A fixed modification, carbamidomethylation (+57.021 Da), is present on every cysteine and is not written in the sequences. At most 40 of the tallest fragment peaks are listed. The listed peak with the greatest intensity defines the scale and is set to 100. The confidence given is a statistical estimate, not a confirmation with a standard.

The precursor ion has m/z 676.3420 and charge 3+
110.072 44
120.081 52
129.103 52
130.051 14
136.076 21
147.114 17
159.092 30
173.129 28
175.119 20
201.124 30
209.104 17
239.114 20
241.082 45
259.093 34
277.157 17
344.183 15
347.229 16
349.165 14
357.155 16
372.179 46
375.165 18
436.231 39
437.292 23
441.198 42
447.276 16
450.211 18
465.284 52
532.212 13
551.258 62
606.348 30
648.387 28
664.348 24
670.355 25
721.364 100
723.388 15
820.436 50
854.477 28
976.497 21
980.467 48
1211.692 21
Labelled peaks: {"y3+": 347.23, "y6+": 670.36, "y8+": 854.48, "y11+": 1211.69, "y11++": 606.35, "b2+": 201.12, "a2+": 173.13, "Imm-H": 110.07, "Imm-F": 120.08}
Sequence: ISNQEEDPFIAIHADSKL
Match confidence: highly likely
Modified residues: none
Calculated mass: 2026.0007 Da
Precursor error: +1.7 ppm
Source protein: Alpha-amylase (amy2a, Q6P5J0)
Protein's organism: Danio rerio

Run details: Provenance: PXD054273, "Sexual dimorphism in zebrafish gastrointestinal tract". Species of origin: Danio rerio. GI tract homogenized in 1% SDS with sonication; proteins run ~2 cm into 12% SDS-PAGE, in-gel reduction, alkylation and trypsin digestion; peptides extracted with formic acid/acetonitrile; label-free LC-MS/MS on Q Exactive HF. Sample details: material: gastrointestinal tract. Proteins were digested with trypsin. Setup: Q Exactive HF, HCD.